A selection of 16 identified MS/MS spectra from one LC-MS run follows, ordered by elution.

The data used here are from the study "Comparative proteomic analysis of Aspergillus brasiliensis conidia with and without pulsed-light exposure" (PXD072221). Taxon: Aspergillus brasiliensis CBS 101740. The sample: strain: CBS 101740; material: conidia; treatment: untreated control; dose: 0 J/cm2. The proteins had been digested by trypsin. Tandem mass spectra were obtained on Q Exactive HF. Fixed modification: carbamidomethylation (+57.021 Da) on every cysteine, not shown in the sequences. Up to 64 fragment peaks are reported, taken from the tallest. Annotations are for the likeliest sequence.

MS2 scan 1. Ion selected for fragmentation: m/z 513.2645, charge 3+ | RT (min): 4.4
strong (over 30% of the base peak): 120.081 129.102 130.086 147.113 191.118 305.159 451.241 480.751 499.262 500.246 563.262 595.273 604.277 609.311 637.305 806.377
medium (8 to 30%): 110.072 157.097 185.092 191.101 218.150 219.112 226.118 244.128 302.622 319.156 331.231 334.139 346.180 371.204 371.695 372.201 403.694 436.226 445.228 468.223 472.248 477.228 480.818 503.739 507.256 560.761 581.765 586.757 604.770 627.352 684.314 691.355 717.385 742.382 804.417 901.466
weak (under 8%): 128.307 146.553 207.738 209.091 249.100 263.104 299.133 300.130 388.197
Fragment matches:
y1+ +K 147.113
y2+ +A 218.150
y3+ +L 331.231
y7+ 717.385
y8+ +S 804.417
y9+ +P 901.466
y9++ 451.241
b3+ +VRD 371.204
b4+ +E 500.246
b5+ +H 637.305
b5++ 319.156
b8++ +PSN 468.223
b9++ +A 503.739
b10++ +N 560.761
b11++ +S 604.277
y1-H2O+ 129.102
y1-NH3+ 130.086
b2-NH3++ 120.081
b11-H2O++ 595.273
a4+ 472.248
a5+ 609.311
prec-H2O+++ 507.256
internal PS-CO 157.097
internal PS 185.092
internal PSN 299.133
internal NAN 300.130
immonium H 110.072
Best candidate: VRDEHPSNANSLAK
Confidence: very high
Another precursor seems to contribute: AFDKGM[Oxidation]SPR, 2+, precursor 512.75. Ions: b2+ 219.112, b3+ 334.139, y5+ 563.262, y6+ 691.355, y7+ 806.377

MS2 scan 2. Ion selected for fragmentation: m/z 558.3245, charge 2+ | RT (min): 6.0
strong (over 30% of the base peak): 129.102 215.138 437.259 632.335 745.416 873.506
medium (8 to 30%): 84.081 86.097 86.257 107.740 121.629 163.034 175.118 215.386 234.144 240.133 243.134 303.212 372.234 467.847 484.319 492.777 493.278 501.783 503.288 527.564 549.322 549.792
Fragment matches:
y1+ +R 175.118
y2+ +K 303.212
y4+ +AE 503.288
y5+ +E 632.335
y6+ +L 745.416
y7+ +K 873.506
y7++ 437.259
y8++ +E 501.783
b2+ +LE 243.134
b4+ +KL 484.319
y8-H2O++ 492.777
y8-NH3++ 493.278
b4-NH3++ 234.144
a2+ 215.138
prec-H2O++ 549.322
immonium K-NH3 84.081
immonium L/I 86.097
Best candidate: LEKLEAEKR
Confidence: very high

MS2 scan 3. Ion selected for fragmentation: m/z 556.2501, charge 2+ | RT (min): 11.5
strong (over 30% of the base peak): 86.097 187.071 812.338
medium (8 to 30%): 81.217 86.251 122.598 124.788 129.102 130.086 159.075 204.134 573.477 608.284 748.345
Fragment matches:
y2+ +GK 204.134
y6+ 608.284
y8+ +GM[Oxidation] 812.338
b2+ +DA 187.071
y1-H2O+ 129.102
y1-NH3+ 130.086
y8-CH4SO+ 748.345
a2+ 159.075
immonium L/I 86.097
Best candidate: DALGM[Oxidation]STSEGK
Confidence: high

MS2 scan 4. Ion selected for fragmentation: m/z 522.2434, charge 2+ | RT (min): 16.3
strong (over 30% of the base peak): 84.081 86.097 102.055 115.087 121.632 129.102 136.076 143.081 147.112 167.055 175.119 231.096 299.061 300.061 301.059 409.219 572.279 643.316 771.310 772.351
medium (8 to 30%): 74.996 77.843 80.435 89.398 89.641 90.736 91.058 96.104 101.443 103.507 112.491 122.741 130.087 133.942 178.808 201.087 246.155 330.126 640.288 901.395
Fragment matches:
y1+ +R 175.119
y2+ +A 246.155
y3+ +Y 409.219
y4+ +Y 572.279
y5+ +A 643.316
y6+ +E 772.351
y7+ +E 901.395
b2+ +AA 143.081
a2+ 115.087
internal AE 201.087
internal AEE 330.126
immonium E 102.055
immonium Y 136.076
Best candidate: AAEEAYYAR
Confidence: very high

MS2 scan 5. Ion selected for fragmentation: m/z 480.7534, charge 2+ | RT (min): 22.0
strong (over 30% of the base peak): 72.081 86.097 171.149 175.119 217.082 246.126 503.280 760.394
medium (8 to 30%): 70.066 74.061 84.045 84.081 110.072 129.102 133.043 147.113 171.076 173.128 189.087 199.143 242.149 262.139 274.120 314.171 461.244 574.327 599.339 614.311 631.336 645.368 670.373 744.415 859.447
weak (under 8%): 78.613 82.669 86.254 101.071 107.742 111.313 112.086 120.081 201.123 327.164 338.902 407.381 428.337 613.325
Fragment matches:
y1+ +K 147.113
y2+ +D 262.139
y5+ +GAI 503.280
y6+ +Q 631.336
y7+ +I 744.415
y8+ +D 859.447
b2+ +TD 217.082
y1-H2O+ 129.102
y6-H2O+ 613.325
y6-NH3+ 614.311
a1+ 74.061
a2+ 189.087
internal GAI 242.149
immonium Q-NH3 84.045
immonium K-NH3 84.081
immonium L/I 86.097
immonium Q 101.071
Best candidate: TDIQGAIDK
Confidence: very high
Another precursor seems to contribute: VVDALNATR, 2+, precursor 479.77. Ions: y1+ 175.119, b2+ 199.143, b3+ 314.171, y4+ 461.244, y5+ 574.327, y6+ 645.368, y7+ 760.394

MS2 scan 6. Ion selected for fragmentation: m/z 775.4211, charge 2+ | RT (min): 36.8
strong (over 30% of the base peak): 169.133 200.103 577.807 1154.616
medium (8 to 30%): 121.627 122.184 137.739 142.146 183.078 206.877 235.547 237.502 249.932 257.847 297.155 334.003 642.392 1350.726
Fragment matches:
y6+ 642.392
y11+ 1154.616
y11++ 577.807
y13+ +PV 1350.726
b2+ +AQ 200.103
b3+ +P 297.155
b2-NH3+ 183.078
Best candidate: AQPVPGETQPSLAVR
Confidence: high

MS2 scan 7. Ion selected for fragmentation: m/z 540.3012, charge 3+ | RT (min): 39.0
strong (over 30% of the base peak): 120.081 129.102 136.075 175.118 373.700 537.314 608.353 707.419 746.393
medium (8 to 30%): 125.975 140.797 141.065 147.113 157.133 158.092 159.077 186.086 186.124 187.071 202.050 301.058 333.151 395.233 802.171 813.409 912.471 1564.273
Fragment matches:
y1+ +R 175.118
y4+ +SFK 537.314
y5+ +A 608.353
y6+ +V 707.419
b2+ +GE 187.071
b8+ 813.409
b9+ +V 912.471
y1-NH3+ 158.092
y7-NH3++ 395.233
a2+ 159.077
internal GK 186.124
immonium F 120.081
Best candidate: GELGKVDNVVASFKR
Confidence: high

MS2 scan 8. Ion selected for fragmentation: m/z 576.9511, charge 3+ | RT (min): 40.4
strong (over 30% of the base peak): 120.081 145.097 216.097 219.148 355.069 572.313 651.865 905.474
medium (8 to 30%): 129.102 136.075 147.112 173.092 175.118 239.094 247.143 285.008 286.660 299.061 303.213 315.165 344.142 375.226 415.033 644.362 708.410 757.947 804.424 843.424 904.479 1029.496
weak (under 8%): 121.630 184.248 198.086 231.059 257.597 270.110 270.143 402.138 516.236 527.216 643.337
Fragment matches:
y1+ +R 175.118
y2+ +K 303.213
y5+ +PGD 572.313
y5++ 286.660
y8+ +GVD 843.424
y10+ +GE 1029.496
b2+ +TA 173.092
b5+ +IDD 516.236
a2+ 145.097
internal IDD 344.142
Best candidate: TAIDDLAGEGVDPGDKR
Confidence: high

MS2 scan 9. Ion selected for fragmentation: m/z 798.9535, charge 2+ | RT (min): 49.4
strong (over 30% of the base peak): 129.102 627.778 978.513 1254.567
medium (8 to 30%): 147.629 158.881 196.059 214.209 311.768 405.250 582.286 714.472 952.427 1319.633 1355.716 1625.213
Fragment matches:
y5+ 582.286
y9+ 978.513
y12+ +YTI 1355.716
b3+ +LKY 405.250
y1-H2O+ 129.102
Best candidate: LKYTIPSVIYQSGK
Confidence: high

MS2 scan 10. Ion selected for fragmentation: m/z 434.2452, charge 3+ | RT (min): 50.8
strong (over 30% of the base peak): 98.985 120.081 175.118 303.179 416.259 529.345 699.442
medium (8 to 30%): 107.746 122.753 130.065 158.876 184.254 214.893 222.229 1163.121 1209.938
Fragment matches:
y1+ +R 175.118
y2+ +Q 303.179
y3+ +L 416.259
y4+ +I 529.345
y6+ +GL 699.442
Best candidate: NATESVGLILQR
Confidence: high

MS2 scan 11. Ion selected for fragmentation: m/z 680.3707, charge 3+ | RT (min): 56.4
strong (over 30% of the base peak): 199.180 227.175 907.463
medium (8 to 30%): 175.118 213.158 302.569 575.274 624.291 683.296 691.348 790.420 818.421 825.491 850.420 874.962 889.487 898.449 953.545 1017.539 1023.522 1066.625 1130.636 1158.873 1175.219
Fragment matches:
y1+ +R 175.118
y7+ 691.348
y8+ +V 790.420
y9+ +V 889.487
y10+ +Q 1017.539
y11+ +L 1130.636
y16++ 850.420
b2+ +LL 227.175
y9-CH4SO+ 825.491
y10-CH4SO+ 953.545
y11-CH4SO+ 1066.625
y16-CH4SO++ 818.421
y17-NH3++ 898.449
a2+ 199.180
Best candidate: LLLSSEEHLQVVAAM[Oxidation]AGVR
Confidence: high

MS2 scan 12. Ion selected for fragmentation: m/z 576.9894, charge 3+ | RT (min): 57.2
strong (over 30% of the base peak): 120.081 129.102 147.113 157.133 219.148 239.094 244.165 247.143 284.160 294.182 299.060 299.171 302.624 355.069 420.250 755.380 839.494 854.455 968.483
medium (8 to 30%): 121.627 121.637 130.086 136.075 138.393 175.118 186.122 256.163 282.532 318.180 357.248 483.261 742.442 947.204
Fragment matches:
y1+ +K 147.113
y2+ +P 244.165
y3+ +L 357.248
y8+ 742.442
y9+ +P 839.494
y9++ 420.250
b2+ +FV 247.143
b3+ +A 318.180
y1-H2O+ 129.102
y1-NH3+ 130.086
a2+ 219.148
internal GAAV 299.171
immonium F 120.081
Best candidate: FVAITTGEAPSGAAVLPK
Confidence: high

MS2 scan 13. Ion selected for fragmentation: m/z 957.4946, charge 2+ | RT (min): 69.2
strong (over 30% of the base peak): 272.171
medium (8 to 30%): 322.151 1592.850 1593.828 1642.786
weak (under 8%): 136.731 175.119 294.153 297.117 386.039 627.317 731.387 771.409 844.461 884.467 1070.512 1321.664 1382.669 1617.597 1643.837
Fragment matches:
y1+ +R 175.119
y2+ +P 272.171
y10+ 884.467
y12+ +GE 1070.512
y17+ 1592.850
b3+ +[Acetyl]-AAH 322.151
b7+ 731.387
b8+ +L 844.461
b18+ 1642.786
a3+ 294.153
Best candidate: [Acetyl]-AAHPLQALGEAVGAAGADPR
Confidence: high

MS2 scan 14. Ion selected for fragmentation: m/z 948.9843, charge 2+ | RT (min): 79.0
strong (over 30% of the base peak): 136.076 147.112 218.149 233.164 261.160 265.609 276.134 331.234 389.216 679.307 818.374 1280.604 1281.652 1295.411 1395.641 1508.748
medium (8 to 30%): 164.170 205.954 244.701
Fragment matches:
y1+ +K 147.112
y2+ +A 218.149
y3+ +I 331.234
y13+ 1395.641
y14+ +L 1508.748
b2+ +LF 261.160
b3+ +Q 389.216
a2+ 233.164
internal FQ 276.134
Best candidate: LFQLDSGGEFEETIIAK
Confidence: high

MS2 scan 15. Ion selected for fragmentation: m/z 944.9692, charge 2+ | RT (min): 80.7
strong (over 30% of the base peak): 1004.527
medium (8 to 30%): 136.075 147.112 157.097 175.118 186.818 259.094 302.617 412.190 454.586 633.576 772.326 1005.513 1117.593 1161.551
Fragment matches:
y1+ +K 147.112
y9+ 1004.527
y10+ +L 1117.593
b2+ +GV 157.097
b7+ 772.326
internal EE 259.094
Best candidate: GVEEEDILPGFVLCSPK
Confidence: high

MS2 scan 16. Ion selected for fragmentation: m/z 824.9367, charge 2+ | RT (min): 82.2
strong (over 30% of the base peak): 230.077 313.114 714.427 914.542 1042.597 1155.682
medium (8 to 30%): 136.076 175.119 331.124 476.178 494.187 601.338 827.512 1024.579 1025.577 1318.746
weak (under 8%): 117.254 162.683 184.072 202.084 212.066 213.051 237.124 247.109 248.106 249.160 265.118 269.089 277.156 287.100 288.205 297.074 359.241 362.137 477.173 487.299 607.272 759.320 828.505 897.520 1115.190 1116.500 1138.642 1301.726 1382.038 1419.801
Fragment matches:
y1+ +R 175.119
y2+ +L 288.205
y3+ +A 359.241
y4+ +Q 487.299
y5+ +N 601.338
y6+ +L 714.427
y7+ +L 827.512
y8+ +S 914.542
y9+ +Q 1042.597
y10+ +I 1155.682
y11+ +Y 1318.746
y12+ +T 1419.801
b2+ +ND 230.077
b3+ +T 331.124
b4+ +Y 494.187
b5+ +I 607.272
y8-NH3+ 897.520
y9-H2O+ 1024.579
y9-NH3+ 1025.577
y11-NH3+ 1301.726
b2-H2O+ 212.066
b2-NH3+ 213.051
b3-H2O+ 313.114
b4-H2O+ 476.178
a2+ 202.084
internal TY-CO 237.124
internal TY-H2O 247.109
internal YI-CO 249.160
internal TY 265.118
internal YI 277.156
immonium Y 136.076
Best candidate: NDTYIQSLLNQALR
Confidence: very high